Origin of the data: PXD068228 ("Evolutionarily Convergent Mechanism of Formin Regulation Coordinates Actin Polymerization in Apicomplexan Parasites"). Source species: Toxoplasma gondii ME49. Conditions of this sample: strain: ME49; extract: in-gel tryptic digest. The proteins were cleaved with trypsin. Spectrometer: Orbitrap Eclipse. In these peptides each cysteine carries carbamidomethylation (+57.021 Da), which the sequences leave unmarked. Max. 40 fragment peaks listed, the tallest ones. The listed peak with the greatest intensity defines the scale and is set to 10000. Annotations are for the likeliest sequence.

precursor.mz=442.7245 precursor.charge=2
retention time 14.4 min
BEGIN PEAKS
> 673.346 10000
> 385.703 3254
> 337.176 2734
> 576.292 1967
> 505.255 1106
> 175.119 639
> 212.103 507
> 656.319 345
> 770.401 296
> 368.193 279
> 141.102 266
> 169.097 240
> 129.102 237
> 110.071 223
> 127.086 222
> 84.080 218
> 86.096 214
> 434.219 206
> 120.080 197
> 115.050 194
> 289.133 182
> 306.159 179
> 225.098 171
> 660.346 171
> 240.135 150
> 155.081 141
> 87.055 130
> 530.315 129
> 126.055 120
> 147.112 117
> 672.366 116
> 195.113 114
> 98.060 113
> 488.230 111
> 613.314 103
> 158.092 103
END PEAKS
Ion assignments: {"673.346": "y6", "385.703": "y7^2", "337.176": "y6^2", "576.292": "y5", "505.255": "y4", "175.119": "y1", "212.103": "b3", "656.319": "y6-17", "770.401": "y7", "368.193": "int. PAAQ", "141.102": "int. PA-28", "169.097": "int. PA", "127.086": "int. GP-28", "434.219": "y3", "115.050": "b2", "289.133": "y2-17", "306.159": "y2", "240.135": "int. PAA", "155.081": "int. GP", "87.055": "a2", "195.113": "int. PP", "488.230": "y4-17", "158.092": "y1-17"}
Candidate: GGPPAAQMR, high
Mods: none; Molecular formula: C36H61N13O11S; Calculated monoisotopic mass: 883.4334 Da; Mass error: +1.2 ppm; Protein: Helicase associated domain (Ha2) protein (TGME49_318440, A0A125YMN8); Residues: 593-601; Taxon: Toxoplasma gondii; Observed mass: 883.434 Da; Order not shown by the fragments: none